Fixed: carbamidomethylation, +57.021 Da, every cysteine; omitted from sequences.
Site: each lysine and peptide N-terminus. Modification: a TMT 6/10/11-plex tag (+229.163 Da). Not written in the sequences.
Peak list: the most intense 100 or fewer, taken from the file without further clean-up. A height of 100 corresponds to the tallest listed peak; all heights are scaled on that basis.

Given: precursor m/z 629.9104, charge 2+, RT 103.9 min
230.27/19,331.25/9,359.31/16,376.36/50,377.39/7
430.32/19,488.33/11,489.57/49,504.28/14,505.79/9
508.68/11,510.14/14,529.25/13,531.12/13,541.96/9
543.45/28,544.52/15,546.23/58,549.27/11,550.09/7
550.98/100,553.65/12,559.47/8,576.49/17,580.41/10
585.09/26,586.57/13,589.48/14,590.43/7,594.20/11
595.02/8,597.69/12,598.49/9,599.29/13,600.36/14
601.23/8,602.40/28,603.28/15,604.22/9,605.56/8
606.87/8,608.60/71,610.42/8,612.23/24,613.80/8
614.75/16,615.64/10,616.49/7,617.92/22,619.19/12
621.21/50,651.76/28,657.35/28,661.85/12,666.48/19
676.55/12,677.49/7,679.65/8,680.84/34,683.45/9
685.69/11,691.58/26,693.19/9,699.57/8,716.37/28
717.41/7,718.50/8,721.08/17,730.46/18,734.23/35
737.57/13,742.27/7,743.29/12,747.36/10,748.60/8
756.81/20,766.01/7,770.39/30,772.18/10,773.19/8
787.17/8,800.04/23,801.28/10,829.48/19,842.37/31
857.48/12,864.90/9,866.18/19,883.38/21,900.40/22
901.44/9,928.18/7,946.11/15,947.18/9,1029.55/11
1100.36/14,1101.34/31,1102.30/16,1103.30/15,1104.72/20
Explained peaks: y1+ 376.36, parent-H2O++ 621.21, y2+ 489.57, b5+ 770.39, b3+ 543.45, b4+ 657.35, y4+ 716.37, y3+ 602.40, y6+ 900.40, b6+ 883.38, y5+ 829.48, b2+ 430.32, a1+ 331.25, y6+ M+1 901.44, y4-NH3+ 699.57, y1+ M+1 377.39, y4+ M+1 717.41
Candidate sequences:
- EALNILK | tentative
- EAINLLK | speculative
- EALNLLK | speculative
- EALNIIK | speculative
The I/L forms fit the peaks equally well.
Precursor neutral mass: 1257.806 Da

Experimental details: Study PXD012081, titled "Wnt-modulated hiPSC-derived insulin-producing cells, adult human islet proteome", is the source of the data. This one is from Homo sapiens. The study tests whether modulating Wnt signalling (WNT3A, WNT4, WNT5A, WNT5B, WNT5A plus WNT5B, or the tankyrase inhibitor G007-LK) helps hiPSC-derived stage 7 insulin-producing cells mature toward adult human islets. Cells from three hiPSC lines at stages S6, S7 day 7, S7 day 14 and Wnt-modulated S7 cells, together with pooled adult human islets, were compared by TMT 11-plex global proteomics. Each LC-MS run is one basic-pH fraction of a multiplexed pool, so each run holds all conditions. Sample details: run type: fraction series; material: hiPSC-derived pancreatic endocrine cells and adult pancreatic islets (mixed in TMT pool); extract: basic pH reversed-phase peptide fraction. Protein cleavage by trypsin. The spectra come from Orbitrap Fusion, and fragmentation was by CID. Fragment masses are of low resolution, good to about 0.5 m/z.